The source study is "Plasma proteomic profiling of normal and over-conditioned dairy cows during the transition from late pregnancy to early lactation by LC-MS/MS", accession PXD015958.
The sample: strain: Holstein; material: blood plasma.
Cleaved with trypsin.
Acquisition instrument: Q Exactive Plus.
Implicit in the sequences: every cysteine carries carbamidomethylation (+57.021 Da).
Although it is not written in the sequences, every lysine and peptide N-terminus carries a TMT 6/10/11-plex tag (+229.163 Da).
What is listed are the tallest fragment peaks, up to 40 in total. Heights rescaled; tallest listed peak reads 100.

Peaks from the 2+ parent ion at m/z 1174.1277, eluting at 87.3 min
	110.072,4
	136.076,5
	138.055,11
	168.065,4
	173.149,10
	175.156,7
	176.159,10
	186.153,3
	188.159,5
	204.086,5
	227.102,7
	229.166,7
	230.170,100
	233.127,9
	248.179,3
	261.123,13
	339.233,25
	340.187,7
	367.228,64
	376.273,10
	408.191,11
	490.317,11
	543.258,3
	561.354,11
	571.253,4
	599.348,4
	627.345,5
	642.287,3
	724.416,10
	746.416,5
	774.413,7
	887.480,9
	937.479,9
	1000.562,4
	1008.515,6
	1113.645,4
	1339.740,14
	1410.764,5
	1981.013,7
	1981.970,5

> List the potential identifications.
HPYFYAPELLYYANK
Probability: 0.99
Also possible: -

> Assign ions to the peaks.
{"110.072": "immonium H", "136.076": "immonium Y", "227.102": "internal-PE", "230.170": "tag ion", "233.127": "internal-PY-CO", "261.123": "internal-PY", "339.233": "a1", "340.187": "internal-PEL", "367.228": "b1", "376.273": "y1", "408.191": "internal-PYF", "490.317": "y2", "561.354": "y3", "571.253": "internal-PYFY", "599.348": "a3", "627.345": "b3", "642.287": "internal-PYFYA", "724.416": "y4", "746.416": "a4", "774.413": "b4", "887.480": "y5", "937.479": "b5", "1000.562": "y6", "1008.515": "b6", "1113.645": "y7", "1339.740": "y9", "1410.764": "y10", "1981.013": "y14"}

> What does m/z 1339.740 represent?
m/z 1339.740 is identified as y9, representing the last 9 residues (PELLYYANK), charge 1+.

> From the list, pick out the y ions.
y1, y2, y3, y4, y5, y6, y7, y9, y10 and y14.

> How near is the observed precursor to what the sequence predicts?
Calc. m/z 1174.1300, error -2.0 ppm.